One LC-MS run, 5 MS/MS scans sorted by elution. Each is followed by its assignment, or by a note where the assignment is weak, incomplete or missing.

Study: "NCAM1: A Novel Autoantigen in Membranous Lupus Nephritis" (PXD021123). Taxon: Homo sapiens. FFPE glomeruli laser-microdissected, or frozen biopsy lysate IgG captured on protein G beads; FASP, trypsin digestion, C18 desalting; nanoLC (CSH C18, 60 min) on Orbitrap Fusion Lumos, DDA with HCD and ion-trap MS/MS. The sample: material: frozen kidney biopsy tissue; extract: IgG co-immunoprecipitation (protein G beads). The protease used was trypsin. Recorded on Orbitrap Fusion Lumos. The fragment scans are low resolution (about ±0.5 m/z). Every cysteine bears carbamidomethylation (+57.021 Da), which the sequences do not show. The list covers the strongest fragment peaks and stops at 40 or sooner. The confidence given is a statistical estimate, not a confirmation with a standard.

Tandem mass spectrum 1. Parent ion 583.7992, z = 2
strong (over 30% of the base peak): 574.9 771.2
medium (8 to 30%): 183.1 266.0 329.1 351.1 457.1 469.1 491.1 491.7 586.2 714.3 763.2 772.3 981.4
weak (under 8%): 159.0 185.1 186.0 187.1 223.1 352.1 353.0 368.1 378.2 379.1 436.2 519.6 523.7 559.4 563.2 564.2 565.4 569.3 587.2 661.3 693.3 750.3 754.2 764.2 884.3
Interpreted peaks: none made
Candidate peptides: unassigned

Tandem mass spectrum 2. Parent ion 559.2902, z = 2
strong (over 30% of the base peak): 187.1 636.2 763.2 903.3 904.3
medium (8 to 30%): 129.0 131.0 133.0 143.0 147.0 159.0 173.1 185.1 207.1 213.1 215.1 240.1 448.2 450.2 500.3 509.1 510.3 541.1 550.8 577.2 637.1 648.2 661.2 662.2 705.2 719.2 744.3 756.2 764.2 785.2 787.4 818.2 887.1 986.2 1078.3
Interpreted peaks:
mz,ion
541.1,y5
185.1,b2
577.2,b6
648.2,b7
719.2,b8
Candidate peptides:
* LAYSAAAAHSR | low
* TILADNDEVK | very low
Different peptides fit this precursor.

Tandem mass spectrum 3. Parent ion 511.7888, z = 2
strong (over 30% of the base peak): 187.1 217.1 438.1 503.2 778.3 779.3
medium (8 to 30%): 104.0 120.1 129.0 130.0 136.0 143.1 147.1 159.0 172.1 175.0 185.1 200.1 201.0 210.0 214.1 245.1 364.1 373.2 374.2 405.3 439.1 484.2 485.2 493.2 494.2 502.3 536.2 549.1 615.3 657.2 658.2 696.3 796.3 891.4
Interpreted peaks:
mz,ion
147.1,y1
374.2,y3
502.3,y4
615.3,y5
778.3,y6
891.4,y7
245.1,b2
129.0,y1-H2O
485.2,y4-NH3
217.1,a2
136.0,immonium Y
779.3,y6 M+1
Candidate peptides:
* MIYLQVQK | very high
PTMs: none; Elemental formula: C47H79N11O12S; Matched intensity: 43%; Source protein: Solute carrier family 22 member 2 (SLC22A2, O15244); Residues whose order the peaks leave open: V6-Q7

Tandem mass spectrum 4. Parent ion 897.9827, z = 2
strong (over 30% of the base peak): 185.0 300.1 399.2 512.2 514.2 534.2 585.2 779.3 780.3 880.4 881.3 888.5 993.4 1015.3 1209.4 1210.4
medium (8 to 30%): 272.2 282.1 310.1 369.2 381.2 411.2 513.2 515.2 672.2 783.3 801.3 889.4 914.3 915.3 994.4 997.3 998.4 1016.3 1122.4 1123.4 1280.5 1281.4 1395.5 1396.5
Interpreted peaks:
mz,ion
272.2,y2
585.2,y6
672.2,y7
801.3,y8
914.3,y9
399.2,b3
1395.5,b12
783.3,y8-H2O
381.2,b3-H2O
888.5,parent-H2O++
915.3,y9 M+1
Candidate peptides:
* ELRTQRPLESGQAGPR | high
PTMs: none; Elemental formula: C74H127N27O25; Matched intensity: 23%; Source protein: TRIO and F-actin-binding protein (TRIOBP, Q9H2D6); Residues whose order the peaks leave open: E1-R3, T4-P7, G11-Q12, A13-G14, P15-R16

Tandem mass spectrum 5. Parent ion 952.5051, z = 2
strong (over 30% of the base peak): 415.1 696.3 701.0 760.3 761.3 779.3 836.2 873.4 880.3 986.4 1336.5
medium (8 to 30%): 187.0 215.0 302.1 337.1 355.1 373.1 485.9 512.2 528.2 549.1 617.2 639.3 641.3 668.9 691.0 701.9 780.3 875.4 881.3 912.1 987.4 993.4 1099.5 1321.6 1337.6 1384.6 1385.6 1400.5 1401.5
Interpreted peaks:
mz,ion
760.3,y6
873.4,y7
986.4,y8
1099.5,y9
1400.5,y12
701.0,y12++
215.0,b2
415.1,b4-H2O
187.0,a2
761.3,y6 M+1
987.4,y8 M+1
1401.5,y12 M+1
Candidate peptides:
* ITMSAPGM[Oxidation]ILLPVIM[Oxidation]ER | high
PTMs: oxidation on M8 and oxidation on M15; Elemental formula: C83H146N20O24S3; Matched intensity: 40%; Source protein: Sideroflexin-2 (SFXN2, Q96NB2); Residues whose order the peaks leave open: I1-T2, M3-A5, P6-M8, P12-R17